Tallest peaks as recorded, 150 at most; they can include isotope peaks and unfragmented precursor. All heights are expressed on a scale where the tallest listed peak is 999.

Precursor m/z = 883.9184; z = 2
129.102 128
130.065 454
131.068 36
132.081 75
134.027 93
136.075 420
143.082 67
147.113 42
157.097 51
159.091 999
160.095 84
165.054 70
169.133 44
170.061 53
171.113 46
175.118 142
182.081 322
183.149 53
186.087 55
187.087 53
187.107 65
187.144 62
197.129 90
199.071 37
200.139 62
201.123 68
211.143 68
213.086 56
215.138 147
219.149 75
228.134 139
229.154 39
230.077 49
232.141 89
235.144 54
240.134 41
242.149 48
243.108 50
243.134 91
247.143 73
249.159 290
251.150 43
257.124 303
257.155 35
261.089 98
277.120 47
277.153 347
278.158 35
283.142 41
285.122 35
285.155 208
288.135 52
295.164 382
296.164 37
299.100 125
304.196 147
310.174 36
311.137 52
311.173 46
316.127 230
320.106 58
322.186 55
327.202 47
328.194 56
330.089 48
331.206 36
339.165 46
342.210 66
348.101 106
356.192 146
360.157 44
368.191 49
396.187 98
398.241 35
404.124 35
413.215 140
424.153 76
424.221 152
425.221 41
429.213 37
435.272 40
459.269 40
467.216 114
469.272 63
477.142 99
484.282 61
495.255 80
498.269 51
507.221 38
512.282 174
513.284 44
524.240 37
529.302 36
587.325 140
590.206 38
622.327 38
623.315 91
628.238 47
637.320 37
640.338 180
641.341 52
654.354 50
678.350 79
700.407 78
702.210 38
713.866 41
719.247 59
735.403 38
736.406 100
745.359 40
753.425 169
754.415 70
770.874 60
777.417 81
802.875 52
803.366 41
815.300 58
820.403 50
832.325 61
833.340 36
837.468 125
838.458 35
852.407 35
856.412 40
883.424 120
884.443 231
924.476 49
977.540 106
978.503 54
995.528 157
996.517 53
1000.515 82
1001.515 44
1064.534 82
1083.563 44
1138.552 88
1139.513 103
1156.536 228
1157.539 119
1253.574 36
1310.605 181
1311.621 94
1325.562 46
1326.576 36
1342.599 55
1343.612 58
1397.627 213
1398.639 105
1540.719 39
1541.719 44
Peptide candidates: {"AANLSGDC[Carboxymethyl]SLVNEIFR": 0.90}
Mods: carboxymethylation on C8 | Theoretical neutral mass: 1765.8305 Da | Bond coverage: 12 of 15 | From protein: Mitochondrial inner membrane protease ATP23 (ATP23, F7AHH1) | Protein positions: 154-169 | Measured neutral mass: 1765.822 Da
Assigned peaks: {"257.124": "b3", "1397.627": "y12", "1310.605": "y11", "175.118": "y1", "977.540": "y8", "1398.639": "y12 iso1", "1138.552": "y9", "777.417": "y6", "678.350": "y5", "143.082": "b2", "322.186": "y2", "435.272": "y3", "1253.574": "y10"}

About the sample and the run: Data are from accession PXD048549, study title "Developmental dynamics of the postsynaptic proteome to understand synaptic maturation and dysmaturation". Species listed for the study: Callithrix jacchus and Mus musculus. Sample conditions: health: normal; time: adult; extract: postsynaptic density fraction. The protein sample was treated with trypsin for digestion. Peptides were fragmented with HCD and the spectra were recorded on Q Exactive HF-X.